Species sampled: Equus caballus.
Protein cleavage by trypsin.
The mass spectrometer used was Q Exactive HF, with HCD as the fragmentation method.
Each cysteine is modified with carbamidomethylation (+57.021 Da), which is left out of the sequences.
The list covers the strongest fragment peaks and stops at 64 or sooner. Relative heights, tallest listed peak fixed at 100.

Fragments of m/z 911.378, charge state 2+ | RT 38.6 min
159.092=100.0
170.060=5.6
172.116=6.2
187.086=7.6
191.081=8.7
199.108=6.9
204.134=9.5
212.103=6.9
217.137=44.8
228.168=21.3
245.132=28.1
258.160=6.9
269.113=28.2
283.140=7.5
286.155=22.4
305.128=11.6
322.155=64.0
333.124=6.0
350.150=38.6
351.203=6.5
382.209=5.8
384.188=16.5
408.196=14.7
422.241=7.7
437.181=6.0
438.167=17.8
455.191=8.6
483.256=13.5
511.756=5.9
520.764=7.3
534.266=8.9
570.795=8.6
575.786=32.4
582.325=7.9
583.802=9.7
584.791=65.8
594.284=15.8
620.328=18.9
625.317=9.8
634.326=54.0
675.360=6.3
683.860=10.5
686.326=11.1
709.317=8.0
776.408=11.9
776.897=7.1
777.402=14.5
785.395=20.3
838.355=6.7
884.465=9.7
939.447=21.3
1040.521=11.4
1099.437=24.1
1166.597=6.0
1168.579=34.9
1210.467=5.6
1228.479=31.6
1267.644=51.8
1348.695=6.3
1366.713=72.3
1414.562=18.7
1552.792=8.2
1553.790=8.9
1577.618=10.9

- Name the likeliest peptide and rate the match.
  MIYWECTEDGDAFGK (secure, 99%)

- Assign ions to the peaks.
  - W immonium, 159.092
- y2, 204.134
- a2, 217.137
- b2, 245.132
- y3, 351.203
- b3, 408.196
- y4, 422.241
- y7, 709.317
- y8, 838.355
- y10, 1099.437
- b9-H2O, 1210.467
- b9, 1228.479
- y12, 1414.562
- y13, 1577.618

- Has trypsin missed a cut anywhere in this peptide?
  No site was missed.